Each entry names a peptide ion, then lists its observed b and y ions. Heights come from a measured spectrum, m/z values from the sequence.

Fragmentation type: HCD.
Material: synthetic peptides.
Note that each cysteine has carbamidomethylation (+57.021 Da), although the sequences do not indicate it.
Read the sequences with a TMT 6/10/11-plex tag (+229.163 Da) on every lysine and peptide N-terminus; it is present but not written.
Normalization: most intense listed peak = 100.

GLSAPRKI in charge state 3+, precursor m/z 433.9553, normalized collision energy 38
132.102:6 y1
287.192:17 b1
371.760:10 y4++
400.276:41 b2
406.253:14 b6++
407.279:6 y5++
450.795:13 y6++
487.308:100 b3
489.360:48 y2
507.337:13 y7++
558.345:61 b4
742.514:4 y4
811.499:3 b6
900.583:3 y6

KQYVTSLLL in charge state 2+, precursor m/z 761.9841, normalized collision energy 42
132.102:2 y1
245.186:10 y2
489.313:67 b4++
539.837:100 b5++
583.353:91 b6++
587.428:13 b1
639.895:9 b7++
696.437:2 b8++
715.487:9 b2
878.550:10 b3
977.618:6 b4
1078.666:5 b5
1165.698:5 b6

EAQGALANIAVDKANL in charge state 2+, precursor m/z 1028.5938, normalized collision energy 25
359.213:40 b1
430.250:29 b2
558.308:43 b3
615.330:16 b4
674.440:100 y4
686.367:41 b5
789.467:32 y5
799.451:44 b6
849.491:3 y15++
870.488:65 b7
888.535:17 y6
906.025:42 b14++
959.572:39 y7
963.046:44 b15++
984.531:18 b8
1072.656:12 y8
1097.615:24 b9
1168.652:10 b10
1186.699:17 y9
1257.736:19 y10
1267.721:12 b11
1370.820:9 y11
1382.748:26 b12
1441.858:3 y12
1498.879:7 y13
1626.938:3 y14
1697.975:3 y15

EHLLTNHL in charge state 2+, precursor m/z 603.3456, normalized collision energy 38
132.102:3 y1
269.161:72 y2
359.213:31 b1
361.724:13 b4++
383.204:12 y3
412.247:9 b5++
469.269:8 b6++
484.251:8 y4
496.272:83 b2
537.798:24 b7++
609.356:100 b3
722.440:62 b4
823.488:25 b5
847.478:5 y7
937.530:76 b6

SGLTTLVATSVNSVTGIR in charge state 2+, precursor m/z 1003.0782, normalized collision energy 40
175.119:98 y1
288.203:40 y2
317.202:100 b1
345.224:18 y3
374.224:58 b2
446.272:19 y4
487.308:76 b3
545.341:15 y5
588.355:50 b4
632.373:18 y6
689.403:72 b5
746.416:17 y7
802.487:86 b6
845.484:11 y8
901.556:55 b7
932.516:21 y9
972.593:33 b8
1033.564:35 y10
1073.640:12 b9
1104.601:68 y11
1203.669:48 y12
1316.753:27 y13
1373.784:11 b12
1417.801:35 y14
1518.849:34 y15
1631.933:10 y16
1688.954:16 y17

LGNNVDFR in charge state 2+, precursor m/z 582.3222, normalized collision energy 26
175.119:4 y1
322.187:100 y2
343.254:4 b1
514.319:1 b3
628.362:3 b4
727.430:3 b5
821.390:3 y7
842.457:89 b6
989.525:3 b7

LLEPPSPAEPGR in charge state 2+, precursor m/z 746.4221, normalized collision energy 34
175.119:9 y1
329.193:59 y3
343.254:44 b1
454.235:7 y9++
456.338:32 b2
458.236:1 y4
585.381:100 b3
626.326:6 y6
682.434:5 b4
713.358:3 y7
810.410:8 y8
866.518:8 b6
907.463:88 y9
1034.608:2 b8
1036.506:10 y10
1149.590:15 y11
1163.651:13 b9

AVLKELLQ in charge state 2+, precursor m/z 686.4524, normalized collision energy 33
147.076:6 y1
260.160:4 y2
301.207:11 b1
400.276:11 b2
435.812:8 b4++
500.334:33 b5++
513.360:6 b3
556.876:71 b6++
613.418:100 b7++
859.545:5 y5
870.618:1 b4
972.629:6 y6
999.660:2 b5
1071.698:6 y7
1112.744:2 b6
1225.828:2 b7

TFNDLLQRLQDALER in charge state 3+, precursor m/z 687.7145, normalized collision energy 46
175.119:100 y1
304.162:10 y2
331.218:28 b1
417.246:5 y3
478.286:15 b2
488.283:66 y4
500.780:1 y8++
564.810:1 y9++
592.329:16 b3
603.310:9 y5
609.346:5 b8++
621.352:1 y10++
677.894:9 y11++
707.356:76 b4
729.917:3 b10++
731.368:8 y6
787.430:20 b11++
820.440:15 b5
822.949:2 b12++
844.452:11 y7
933.524:6 b6
944.012:1 b14++
1061.583:2 b7

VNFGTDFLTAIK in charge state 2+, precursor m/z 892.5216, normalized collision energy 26
329.239:68 b1
376.276:100 y1
443.282:32 b2
489.360:35 y2
560.397:30 y3
590.350:30 b3
647.371:10 b4
661.445:32 y4
728.406:3 y11++
748.419:11 b5
774.529:15 y5
863.446:82 b6
921.597:61 y6
1010.514:14 b7
1036.624:11 y7
1123.599:16 b8
1137.672:6 y8
1194.693:19 y9
1224.646:11 b9
1295.683:15 b10
1341.762:9 y10
1408.767:23 b11
1455.804:24 y11

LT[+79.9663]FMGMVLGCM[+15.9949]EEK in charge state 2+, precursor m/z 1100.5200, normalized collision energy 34
343.254:90 b1
376.276:100 y1
505.318:49 y2
524.268:37 b2
634.361:20 y3
671.337:13 b3
781.396:5 y4
802.377:31 b4
859.399:14 b5
941.427:11 y5
990.439:24 b6
998.448:44 y6
1089.508:29 b7
1111.532:31 y7
1202.592:17 b8
1210.601:14 y8
1259.613:7 b9
1398.663:26 y10
1529.703:10 y11
1676.772:27 y12